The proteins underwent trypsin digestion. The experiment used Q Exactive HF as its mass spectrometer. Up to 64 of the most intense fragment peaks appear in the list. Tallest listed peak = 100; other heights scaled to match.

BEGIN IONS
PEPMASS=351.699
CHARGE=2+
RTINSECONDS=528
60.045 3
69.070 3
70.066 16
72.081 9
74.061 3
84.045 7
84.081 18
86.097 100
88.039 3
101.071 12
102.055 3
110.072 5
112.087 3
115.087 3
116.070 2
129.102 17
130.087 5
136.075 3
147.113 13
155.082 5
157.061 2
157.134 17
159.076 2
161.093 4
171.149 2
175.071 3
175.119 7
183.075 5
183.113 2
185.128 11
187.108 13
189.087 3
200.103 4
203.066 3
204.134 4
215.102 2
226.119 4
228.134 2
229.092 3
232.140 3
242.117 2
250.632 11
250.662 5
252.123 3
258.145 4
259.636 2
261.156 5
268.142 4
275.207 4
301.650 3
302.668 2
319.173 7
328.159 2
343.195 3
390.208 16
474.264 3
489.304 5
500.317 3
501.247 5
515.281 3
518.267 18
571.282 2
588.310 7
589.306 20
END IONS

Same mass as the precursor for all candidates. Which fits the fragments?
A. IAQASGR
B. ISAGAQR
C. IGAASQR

Candidate A. Series b and y, matched ions: 8 for A, 2 for B and 3 for C.

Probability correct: 99%
Ion assignments:
| m/z | ion |
|---|---|
| 175.119 | y1 |
| 232.140 | y2 |
| 319.173 | y3 |
| 390.208 | y4 |
| 518.267 | y5 |
| 259.636 | y5²⁺ |
| 589.306 | y6 |
| 185.128 | b2 |
| 501.247 | y5-NH3 |
| 250.632 | y5-H2O²⁺ |
| 157.134 | a2 |
| 159.076 | internal AS |
| 200.103 | internal AQ |
| 60.045 | imm(S) |
| 84.045 | imm(Q-NH3) |
| 86.097 | imm(L/I) |
| 101.071 | imm(Q) |
| 112.087 | imm(R-NH3) |